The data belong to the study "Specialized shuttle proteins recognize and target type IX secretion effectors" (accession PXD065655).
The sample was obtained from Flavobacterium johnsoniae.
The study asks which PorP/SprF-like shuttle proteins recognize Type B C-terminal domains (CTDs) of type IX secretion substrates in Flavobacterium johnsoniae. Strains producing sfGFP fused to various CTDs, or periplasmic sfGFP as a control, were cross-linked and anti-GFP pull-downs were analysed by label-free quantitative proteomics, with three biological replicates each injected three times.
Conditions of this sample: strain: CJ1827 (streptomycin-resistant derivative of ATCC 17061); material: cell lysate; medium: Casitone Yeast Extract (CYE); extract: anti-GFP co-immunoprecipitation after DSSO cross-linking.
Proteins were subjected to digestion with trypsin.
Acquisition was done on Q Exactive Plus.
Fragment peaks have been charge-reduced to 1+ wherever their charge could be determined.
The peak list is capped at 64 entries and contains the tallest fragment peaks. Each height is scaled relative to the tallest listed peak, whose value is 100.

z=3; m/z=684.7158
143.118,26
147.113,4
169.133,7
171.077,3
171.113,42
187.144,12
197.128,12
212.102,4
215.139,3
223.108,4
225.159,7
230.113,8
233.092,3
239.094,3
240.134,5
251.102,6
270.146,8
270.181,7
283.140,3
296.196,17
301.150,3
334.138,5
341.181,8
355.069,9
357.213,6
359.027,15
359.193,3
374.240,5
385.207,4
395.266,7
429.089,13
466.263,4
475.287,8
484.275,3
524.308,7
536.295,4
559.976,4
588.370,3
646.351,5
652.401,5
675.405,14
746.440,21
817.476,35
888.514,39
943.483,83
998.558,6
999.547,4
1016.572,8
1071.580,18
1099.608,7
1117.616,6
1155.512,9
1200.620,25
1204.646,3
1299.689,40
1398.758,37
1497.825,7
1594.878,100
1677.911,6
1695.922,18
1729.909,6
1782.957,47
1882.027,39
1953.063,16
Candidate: VAVSTPVVVEKPAENTGGGIK
Estimated confidence: near certain
Modified residues: none; Molecular formula: C90H154N24O30; Monoisotopic mass: 2051.1263 Da; Mass error: -0.3 ppm; Matched intensity: 66%; Backbone bonds with an ion: 14 of 20; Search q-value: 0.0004; Protein: Peptidoglycan-binding LysM (Fjoh_2379, A5FHB6); Residues: 300-320
What each peak is:
147.113: y1
374.240: y4
646.351: y7
943.483: y10
1071.580: y11
536.295: y11++
1200.620: y12
1299.689: y13
1398.758: y14
1497.825: y15
1594.878: y16
1695.922: y17
1782.957: y18
1882.027: y19
1953.063: y20
171.113: b2
270.181: b3
357.213: b4
1677.911: y17-H2O
143.118: a2
169.133: internal PV-CO
197.128: internal PV
296.196: internal PVV
359.193: internal AVST
385.207: internal VSTP
395.266: internal PVVV
524.308: internal PVVVE
652.401: internal PVVVEK